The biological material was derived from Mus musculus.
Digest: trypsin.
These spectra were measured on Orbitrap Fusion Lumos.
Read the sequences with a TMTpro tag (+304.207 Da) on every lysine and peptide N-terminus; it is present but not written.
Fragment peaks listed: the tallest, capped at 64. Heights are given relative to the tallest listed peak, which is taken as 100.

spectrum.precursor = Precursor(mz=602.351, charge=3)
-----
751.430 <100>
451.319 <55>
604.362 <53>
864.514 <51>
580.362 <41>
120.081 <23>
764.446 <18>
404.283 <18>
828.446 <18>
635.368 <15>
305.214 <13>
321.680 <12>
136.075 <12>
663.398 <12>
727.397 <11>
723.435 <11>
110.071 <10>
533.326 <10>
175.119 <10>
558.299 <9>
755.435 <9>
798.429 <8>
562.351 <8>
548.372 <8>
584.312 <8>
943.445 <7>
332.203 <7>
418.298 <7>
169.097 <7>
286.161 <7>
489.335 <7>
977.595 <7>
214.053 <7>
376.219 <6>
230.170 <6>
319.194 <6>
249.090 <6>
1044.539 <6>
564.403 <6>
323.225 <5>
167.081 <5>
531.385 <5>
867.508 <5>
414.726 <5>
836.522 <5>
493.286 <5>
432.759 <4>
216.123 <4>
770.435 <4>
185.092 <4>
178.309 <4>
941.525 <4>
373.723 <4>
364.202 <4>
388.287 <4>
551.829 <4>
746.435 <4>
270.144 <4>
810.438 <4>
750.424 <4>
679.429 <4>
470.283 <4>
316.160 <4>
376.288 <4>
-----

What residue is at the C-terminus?
That is lysine (K).

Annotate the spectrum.
F immonium at 120.081 | int(TM[Oxidation]) at 249.090 | intact tag at 305.214 | y3-CH4SO^2 at 332.203 | y3^2 at 364.202 | a1 at 376.288 | b1 at 404.283 | y4^2 at 414.726 | y1 at 451.319 | b2 at 533.326 | y2-H2O at 562.351 | y2 at 580.362 | b3 at 604.362 | y3-CH4SO at 663.398 | a4 at 723.435 | y3 at 727.397 | b4 at 751.430 | y4-CH4SO at 764.446 | y4-H2O at 810.438 | y4 at 828.446 | a5 at 836.522 | b5 at 864.514 | y5 at 941.525 | b6 at 977.595

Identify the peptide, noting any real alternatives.
* VEAFLITM[Oxidation]EK: 99%

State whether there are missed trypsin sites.
Zero.

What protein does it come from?
Insulin-degrading enzyme (Ide, Q9JHR7), residues 863 to 872.

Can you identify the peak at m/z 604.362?
The peak at m/z 604.362 comes from b3, that is, the first 3 residues (VEA), charge 1+.